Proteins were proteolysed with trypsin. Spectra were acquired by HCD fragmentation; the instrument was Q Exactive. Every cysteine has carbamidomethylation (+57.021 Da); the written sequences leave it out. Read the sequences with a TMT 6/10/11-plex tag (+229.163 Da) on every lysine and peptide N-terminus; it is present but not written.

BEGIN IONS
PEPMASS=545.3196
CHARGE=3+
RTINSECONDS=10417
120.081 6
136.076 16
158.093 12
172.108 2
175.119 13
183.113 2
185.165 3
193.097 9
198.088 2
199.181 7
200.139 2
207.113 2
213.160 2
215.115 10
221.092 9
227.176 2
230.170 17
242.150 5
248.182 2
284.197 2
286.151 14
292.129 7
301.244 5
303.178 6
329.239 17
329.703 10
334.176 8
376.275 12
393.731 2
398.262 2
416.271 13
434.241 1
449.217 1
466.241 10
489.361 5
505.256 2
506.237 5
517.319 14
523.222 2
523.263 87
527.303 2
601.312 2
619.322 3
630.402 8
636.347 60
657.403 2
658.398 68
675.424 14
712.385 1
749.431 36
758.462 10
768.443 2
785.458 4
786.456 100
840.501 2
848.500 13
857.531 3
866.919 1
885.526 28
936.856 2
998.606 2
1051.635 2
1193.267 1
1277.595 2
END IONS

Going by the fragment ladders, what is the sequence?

At charge 3+, a precursor m/z of 545.3196 gives a neutral mass of 1632.937 Da.

Series: y; read from: C-terminus; start: water plus a proton (19.018):
y1 175.119: +156.101 = R
y ion 303.178: +128.059 = possibly Q, or A + G (order not shown)
y ion 466.241: +163.063 = Y
y ion 523.263: +57.022 = G
y ion 636.347: +113.084 = L/I
y ion 749.431: +113.084 = L/I
y ion 848.500: +99.069 = V
From the last y ion to the intact peptide (MH+): 785.44 = an unresolved gap

b series, read from the N-terminus, starting from a proton (1.007):
b1 329.239: +328.232 = V with the terminal +229.16
b2 416.271: +87.032 = S
b4 658.398: +242.127 = possibly E + L/I (order not shown)
b5 786.456: +128.058 = Q
b6 885.526: +99.070 = V
b7 998.606: +113.080 = L/I

Result: VS[242.127 Da]QVLLGY[128.059 Da]R, incomplete where a mass is shown. Leu and Ile weigh the same, so both are written L.

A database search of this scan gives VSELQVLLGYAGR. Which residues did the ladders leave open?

242.127: EL, 242.127 by calculation
128.059: AG, 128.059 by calculation
Calculated mass 1632.940 Da; observed 1632.937 Da.

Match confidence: confident, 99%
Ion assignments: 136.076 -> imm(Y), 158.093 -> y1-NH3, 175.119 -> y1, 185.165 -> internal-VL-CO, 193.097 -> internal-GY-CO, 199.181 -> internal-LL-CO, 213.160 -> internal-VL, 215.115 -> y2-NH3, 221.092 -> internal-GY, 227.176 -> internal-LL, 230.170 -> tag ion, 242.150 -> internal-LQ, 284.197 -> internal-LLG, 286.151 -> y3-NH3, 292.129 -> internal-GYA, 301.244 -> a1, 303.178 -> y3, 329.239 -> b1, 334.176 -> internal-LGY, 398.262 -> b2-H2O, 416.271 -> b2, 449.217 -> y4-NH3, 466.241 -> y4, 506.237 -> y5-NH3, 517.319 -> a3, 523.263 -> y5, 527.303 -> b3-H2O, 619.322 -> y6-NH3, 630.402 -> a4, 636.347 -> y6, 658.398 -> b4, 749.431 -> y7, 758.462 -> a5, 768.443 -> b5-H2O, 786.456 -> b5, 848.500 -> y8, 857.531 -> a6, 885.526 -> b6, 998.606 -> b7